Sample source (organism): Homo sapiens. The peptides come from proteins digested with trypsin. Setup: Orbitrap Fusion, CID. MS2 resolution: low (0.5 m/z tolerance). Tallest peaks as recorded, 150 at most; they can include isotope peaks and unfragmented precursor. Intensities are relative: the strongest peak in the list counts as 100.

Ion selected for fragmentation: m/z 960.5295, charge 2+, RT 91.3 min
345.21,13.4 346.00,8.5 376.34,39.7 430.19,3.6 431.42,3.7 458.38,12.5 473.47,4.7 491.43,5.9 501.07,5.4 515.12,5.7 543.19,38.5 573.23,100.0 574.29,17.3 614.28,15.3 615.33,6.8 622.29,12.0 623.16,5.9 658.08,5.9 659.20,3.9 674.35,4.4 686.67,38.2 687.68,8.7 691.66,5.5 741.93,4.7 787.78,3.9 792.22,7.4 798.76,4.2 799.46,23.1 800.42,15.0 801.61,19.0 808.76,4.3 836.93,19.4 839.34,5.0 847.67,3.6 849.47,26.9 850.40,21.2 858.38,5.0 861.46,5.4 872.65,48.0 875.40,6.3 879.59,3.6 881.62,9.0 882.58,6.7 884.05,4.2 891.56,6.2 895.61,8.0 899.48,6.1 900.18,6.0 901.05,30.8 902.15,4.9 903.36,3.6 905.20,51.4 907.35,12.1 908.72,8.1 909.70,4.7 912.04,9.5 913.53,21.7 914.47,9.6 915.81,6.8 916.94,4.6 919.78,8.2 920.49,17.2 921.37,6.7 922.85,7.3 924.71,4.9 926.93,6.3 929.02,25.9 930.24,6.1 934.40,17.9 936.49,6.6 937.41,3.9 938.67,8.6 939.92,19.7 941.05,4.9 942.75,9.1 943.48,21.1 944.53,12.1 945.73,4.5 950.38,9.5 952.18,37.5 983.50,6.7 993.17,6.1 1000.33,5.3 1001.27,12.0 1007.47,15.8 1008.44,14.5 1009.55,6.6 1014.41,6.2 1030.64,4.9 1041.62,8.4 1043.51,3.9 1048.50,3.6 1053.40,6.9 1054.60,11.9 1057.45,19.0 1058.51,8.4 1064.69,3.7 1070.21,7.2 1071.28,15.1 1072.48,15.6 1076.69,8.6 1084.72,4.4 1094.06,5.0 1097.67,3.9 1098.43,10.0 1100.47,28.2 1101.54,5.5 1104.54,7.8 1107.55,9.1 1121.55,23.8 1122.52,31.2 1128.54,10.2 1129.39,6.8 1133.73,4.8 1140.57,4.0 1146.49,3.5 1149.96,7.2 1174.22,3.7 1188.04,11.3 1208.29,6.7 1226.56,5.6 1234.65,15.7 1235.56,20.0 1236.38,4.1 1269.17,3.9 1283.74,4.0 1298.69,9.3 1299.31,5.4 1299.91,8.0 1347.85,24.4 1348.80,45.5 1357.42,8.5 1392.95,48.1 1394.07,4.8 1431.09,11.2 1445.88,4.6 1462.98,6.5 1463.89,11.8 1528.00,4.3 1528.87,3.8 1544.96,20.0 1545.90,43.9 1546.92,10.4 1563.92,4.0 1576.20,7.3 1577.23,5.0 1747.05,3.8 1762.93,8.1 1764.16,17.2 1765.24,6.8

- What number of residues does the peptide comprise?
  The peptide is 13 residues long.

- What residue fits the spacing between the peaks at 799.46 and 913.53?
  The distance between the peaks is 114.07, which fits the residue mass of asparagine (N), 114.04.

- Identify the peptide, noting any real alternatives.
  (tmt)-DIDILNSAGK(ac)MDK(tmt)
Estimated confidence: confident

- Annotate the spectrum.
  {"376.34": "y1", "491.43": "y2", "622.29": "y3", "849.47": "y5", "920.49": "y6", "1007.47": "y7", "1121.55": "y8", "1234.65": "y9", "1347.85": "y10", "345.21": "b1", "458.38": "b2", "573.23": "b3", "686.67": "b4", "799.46": "b5", "913.53": "b6", "1128.54": "b9", "1298.69": "b10", "1544.96": "b12", "1104.54": "y8-NH3", "895.61": "b6-H2O", "983.50": "b7-NH3", "1054.60": "b8-NH3", "430.19": "a2", "574.29": "b3 iso1", "623.16": "y3 iso1", "687.68": "b4 iso1", "800.42": "b5 iso1", "914.47": "b6 iso1", "921.37": "y6 iso1", "1129.39": "b9 iso1"}

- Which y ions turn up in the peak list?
  y1, y2, y3, y5, y6, y7, y8, y9 and y10.

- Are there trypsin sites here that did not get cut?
  Missed cleavages: none.

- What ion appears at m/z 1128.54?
  m/z 1128.54 is identified as b9, representing the first 9 residues (DIDILNSAG), charge 1+.